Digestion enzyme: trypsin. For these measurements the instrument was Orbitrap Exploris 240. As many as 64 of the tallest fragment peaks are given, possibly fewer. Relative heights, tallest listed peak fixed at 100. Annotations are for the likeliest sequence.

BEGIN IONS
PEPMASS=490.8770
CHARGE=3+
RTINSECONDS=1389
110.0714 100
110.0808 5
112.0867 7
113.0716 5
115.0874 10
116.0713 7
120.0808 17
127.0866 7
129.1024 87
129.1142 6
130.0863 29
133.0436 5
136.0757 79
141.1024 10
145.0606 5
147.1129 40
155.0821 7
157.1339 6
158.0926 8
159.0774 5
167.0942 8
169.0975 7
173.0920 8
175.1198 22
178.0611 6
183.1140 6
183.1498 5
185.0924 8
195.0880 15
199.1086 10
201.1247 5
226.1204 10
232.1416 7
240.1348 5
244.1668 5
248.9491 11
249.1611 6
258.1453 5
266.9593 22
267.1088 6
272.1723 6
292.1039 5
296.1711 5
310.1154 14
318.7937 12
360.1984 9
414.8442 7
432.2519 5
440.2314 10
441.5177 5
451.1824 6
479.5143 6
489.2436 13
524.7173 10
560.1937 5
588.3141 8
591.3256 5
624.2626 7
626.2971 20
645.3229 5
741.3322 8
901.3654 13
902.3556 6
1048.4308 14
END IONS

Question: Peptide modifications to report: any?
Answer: Yep: carbamidomethylation on C6.

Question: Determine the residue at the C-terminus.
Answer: Arginine, R.

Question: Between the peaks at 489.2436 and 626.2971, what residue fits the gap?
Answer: Spacing 137.0535 -> histidine (H), residue mass 137.0589.

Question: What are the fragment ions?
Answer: {"110.0714": "imm(H)", "112.0867": "imm(R-NH3)", "120.0808": "imm(F)", "129.1142": "imm(R)", "133.0436": "imm(C(cam))", "158.0926": "y1-NH3+", "175.1198": "y1+", "201.1247": "a2+", "232.1416": "y2+", "258.1453": "a3+", "310.1154": "int. DGH", "360.1984": "y3+", "414.8442": "y10+++", "451.1824": "y7++", "489.2436": "y4+", "524.7173": "y8++", "560.1937": "int. HFC[Carbamidomethyl]D", "626.2971": "y5+", "741.3322": "y6+", "901.3654": "y7+", "1048.4308": "y8+"}

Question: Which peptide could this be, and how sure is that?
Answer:
#1 LDGHFC[Carbamidomethyl]DHEQGR	firm